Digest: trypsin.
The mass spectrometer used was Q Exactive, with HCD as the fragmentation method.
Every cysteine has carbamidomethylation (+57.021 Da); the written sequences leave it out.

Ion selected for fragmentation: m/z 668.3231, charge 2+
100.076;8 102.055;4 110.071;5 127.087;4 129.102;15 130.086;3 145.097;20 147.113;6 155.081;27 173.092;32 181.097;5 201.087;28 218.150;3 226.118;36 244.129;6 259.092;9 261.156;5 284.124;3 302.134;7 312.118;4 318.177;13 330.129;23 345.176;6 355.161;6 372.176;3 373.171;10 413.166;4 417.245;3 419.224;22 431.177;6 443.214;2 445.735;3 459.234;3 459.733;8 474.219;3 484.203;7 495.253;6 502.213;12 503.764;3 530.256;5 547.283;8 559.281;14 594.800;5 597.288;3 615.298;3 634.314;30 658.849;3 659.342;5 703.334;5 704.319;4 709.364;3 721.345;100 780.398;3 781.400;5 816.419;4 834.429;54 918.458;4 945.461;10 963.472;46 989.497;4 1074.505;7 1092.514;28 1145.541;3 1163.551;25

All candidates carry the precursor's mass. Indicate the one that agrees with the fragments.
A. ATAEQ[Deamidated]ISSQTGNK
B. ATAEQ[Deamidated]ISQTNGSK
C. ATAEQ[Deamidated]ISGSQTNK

The answer is A, ATAEQ[Deamidated]ISSQTGNK.

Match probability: 99%
Peaks accounted for: immonium E = 102.055, y1-H2O = 129.102, y1-NH3 = 130.086, a2 = 145.097, y1 = 147.113, b2-H2O = 155.081, b2 = 173.092, internal AE = 201.087, b3-H2O = 226.118, b3 = 244.129, internal EQ[Deamidated] = 259.092, y2 = 261.156, internal TAE-H2O = 284.124, internal TAE = 302.134, internal AEQ[Deamidated]-H2O = 312.118, y3 = 318.177, internal AEQ[Deamidated] = 330.129, a4 = 345.176, b4-H2O = 355.161, internal EQ[Deamidated]I = 372.176, b4 = 373.171, y4 = 419.224, internal TAEQ[Deamidated] = 431.177, internal AEQ[Deamidated]I = 443.214, a5 = 474.219, b5-H2O = 484.203, b5 = 502.213, y5-NH3 = 530.256, y5 = 547.283, b6-H2O = 597.288, b6 = 615.298, y6 = 634.314, y7-H2O = 703.334, y7-NH3 = 704.319, y7 = 721.345, y8-H2O = 816.419, y8 = 834.429, y9-H2O = 945.461, y9 = 963.472, y10-H2O = 1074.505, y10 = 1092.514, y11-H2O = 1145.541, y11 = 1163.551